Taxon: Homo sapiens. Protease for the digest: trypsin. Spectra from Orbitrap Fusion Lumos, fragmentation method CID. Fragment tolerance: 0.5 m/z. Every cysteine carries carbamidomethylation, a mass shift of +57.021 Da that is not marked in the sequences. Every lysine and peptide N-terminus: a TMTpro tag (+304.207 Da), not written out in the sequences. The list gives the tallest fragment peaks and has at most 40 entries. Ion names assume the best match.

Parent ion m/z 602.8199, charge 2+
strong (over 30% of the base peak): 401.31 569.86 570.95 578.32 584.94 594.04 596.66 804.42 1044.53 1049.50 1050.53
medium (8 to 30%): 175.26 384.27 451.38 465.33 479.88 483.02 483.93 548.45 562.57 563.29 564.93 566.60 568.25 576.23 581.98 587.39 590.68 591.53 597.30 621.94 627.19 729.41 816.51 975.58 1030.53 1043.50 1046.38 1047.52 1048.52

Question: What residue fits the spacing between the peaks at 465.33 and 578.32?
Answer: The spacing of 112.99 matches leucine or isoleucine (L/I), whose residue mass is 113.08.

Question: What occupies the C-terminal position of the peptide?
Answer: It is arginine (R).

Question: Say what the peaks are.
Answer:
175.26: y(1) +R
401.31: y(3) +PE
627.19: y(5) +PE
465.33: b(1) +C
578.32: b(2) +L
804.42: b(4) +PE
1030.53: b(6) +PE
384.27: y(3)-NH3
594.04: precursor-H2O++

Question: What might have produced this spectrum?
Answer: CLPEPER (85%) or none of these (15%)